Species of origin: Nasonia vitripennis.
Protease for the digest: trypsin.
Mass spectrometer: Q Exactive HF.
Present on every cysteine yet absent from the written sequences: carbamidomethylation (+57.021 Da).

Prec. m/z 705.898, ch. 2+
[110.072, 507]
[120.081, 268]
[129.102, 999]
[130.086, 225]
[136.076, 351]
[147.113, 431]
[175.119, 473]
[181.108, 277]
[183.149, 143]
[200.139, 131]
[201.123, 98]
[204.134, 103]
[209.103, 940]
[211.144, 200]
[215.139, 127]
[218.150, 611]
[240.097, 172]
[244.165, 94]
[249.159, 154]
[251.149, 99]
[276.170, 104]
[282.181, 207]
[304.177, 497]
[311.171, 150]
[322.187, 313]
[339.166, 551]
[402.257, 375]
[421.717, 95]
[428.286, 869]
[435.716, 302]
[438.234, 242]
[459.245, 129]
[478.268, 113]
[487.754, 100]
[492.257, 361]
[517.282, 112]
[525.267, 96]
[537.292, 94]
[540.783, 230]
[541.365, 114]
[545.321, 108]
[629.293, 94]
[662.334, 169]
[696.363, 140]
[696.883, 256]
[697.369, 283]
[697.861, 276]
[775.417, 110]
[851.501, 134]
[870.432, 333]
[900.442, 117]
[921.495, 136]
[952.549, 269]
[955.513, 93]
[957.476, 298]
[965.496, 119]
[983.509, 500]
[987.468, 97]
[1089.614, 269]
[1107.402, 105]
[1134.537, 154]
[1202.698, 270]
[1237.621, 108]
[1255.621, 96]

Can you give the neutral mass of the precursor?
First m/z − 1.00728, then × 2: 1409.781 Da.

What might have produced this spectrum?
HALHTYFLPLAK
How sure: high, 99%

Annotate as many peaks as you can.
110.072 [imm H], 120.081 [imm F], 129.102 [y1-18], 130.086 [y1-17], 136.076 [imm Y], 147.113 [y1], 181.108 [a2], 183.149 [internal LP-28], 200.139 [y2-18], 201.123 [y2-17], 209.103 [b2], 211.144 [internal LP], 218.150 [y2], 251.149 [internal LH], 282.181 [internal PLA], 304.177 [b3-18], 322.187 [b3], 428.286 [y4], 435.716 [b7^2+], 459.245 [b4], 492.257 [b8^2+], 525.267 [internal TYFL], 540.783 [b9^2+], 541.365 [y5], 851.501 [y7], 870.432 [b7], 952.549 [y8], 955.513 [a8], 965.496 [b8-18], 983.509 [b8], 1089.614 [y9], 1202.698 [y10]

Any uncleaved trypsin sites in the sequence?
No site was missed.

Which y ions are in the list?
y1, y2, y4, y5, y7, y8, y9 and y10.